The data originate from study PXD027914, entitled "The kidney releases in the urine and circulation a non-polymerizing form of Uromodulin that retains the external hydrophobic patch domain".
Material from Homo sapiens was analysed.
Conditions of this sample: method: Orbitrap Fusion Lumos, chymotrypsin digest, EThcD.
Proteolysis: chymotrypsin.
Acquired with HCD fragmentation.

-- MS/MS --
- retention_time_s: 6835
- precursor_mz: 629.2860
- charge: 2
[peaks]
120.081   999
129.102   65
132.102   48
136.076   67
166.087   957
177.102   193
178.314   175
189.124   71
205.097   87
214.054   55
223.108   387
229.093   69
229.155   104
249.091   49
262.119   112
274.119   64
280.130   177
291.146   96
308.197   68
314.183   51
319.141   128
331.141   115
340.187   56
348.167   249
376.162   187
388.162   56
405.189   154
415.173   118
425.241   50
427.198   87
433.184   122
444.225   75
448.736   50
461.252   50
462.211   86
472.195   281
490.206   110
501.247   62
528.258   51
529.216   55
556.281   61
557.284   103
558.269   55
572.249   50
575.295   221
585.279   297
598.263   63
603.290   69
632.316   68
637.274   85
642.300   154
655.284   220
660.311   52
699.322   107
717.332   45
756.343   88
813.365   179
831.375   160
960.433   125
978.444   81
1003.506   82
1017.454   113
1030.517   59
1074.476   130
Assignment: GGFGGGGIGGGGFGGF, probability 99%
Mods: none
Precursor error: +0.0 ppm
Explained intensity: 76%
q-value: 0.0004
Species: Homo sapiens
Measured neutral mass: 1256.557 Da
Specificity: one end was not made by the enzyme
Order not shown by the fragments: G1-F3
Fragment ions: 120.081 imm(F), 166.087 y1, 205.097 y2-H2O, 223.108 y2, 229.093 GGGG internal, 262.119 b3, 280.130 y3, 291.146 a4, 319.141 b4, 348.167 a5, 376.162 b5, 405.189 a6, 415.173 b6-H2O, 427.198 y4, 433.184 b6, 462.211 a7, 472.195 b7-H2O, 490.206 b7, 575.295 a8, 585.279 b8-H2O, 598.263 y7, 603.290 b8, 632.316 a9, 642.300 b9-H2O, 655.284 y8, 660.311 b9, 699.322 b10-H2O, 717.332 b10, 756.343 b11-H2O, 813.365 b12-H2O, 831.375 b12, 960.433 b13-H2O, 978.444 b13, 1017.454 b14-H2O, 1074.476 b15-H2O